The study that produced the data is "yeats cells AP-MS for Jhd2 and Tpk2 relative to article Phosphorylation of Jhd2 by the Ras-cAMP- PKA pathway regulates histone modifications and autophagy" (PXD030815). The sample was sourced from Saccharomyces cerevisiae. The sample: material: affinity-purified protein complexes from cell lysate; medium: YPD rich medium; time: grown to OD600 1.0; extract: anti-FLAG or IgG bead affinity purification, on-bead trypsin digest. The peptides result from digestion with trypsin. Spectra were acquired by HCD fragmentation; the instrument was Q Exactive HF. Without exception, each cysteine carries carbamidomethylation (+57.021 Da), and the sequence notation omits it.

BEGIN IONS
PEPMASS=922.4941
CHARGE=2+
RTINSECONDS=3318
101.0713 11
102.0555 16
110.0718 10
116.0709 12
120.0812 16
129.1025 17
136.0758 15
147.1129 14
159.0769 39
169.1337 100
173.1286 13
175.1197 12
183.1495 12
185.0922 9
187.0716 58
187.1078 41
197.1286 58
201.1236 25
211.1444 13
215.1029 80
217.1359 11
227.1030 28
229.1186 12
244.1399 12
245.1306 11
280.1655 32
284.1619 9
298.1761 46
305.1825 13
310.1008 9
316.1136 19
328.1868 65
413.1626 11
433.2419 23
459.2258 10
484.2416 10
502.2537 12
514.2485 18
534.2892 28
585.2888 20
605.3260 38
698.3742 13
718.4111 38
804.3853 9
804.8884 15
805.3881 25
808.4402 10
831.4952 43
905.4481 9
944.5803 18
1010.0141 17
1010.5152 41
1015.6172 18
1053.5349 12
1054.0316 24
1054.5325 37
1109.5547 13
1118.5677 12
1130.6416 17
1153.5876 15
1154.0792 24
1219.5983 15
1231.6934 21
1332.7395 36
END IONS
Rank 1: DAEPVTTDAIILATGASAK
Probability: 90%
PTMs: none
Molecular formula: C79H134N20O30
Calculated monoisotopic mass: 1842.9575 Da
Matched intensity: 40%
Precursor neutral mass: 1842.974 Da
Cleavage: one end was not made by the enzyme
Residues whose order the peaks leave open: D1-A2, P4-V5, G15-A16, S17-A18
Fragment assignments: 187.0716 b2, 298.1761 internal PVT, 831.4952 y9, 159.0769 a2, 718.4111 y8, 605.3260 y7, 1332.7395 y14, 280.1655 internal PVT-H2O, 534.2892 y6, 201.1236 y2-NH3, 433.2419 y5, 1231.6934 y13, 585.2888 internal PVTTDA, 316.1136 b3, 944.5803 y10, 1015.6172 y11, 514.2485 internal PVTTD, 1130.6416 y12, 129.1025 y1-H2O, 102.0555 immonium E, 147.1129 y1, 305.1825 y3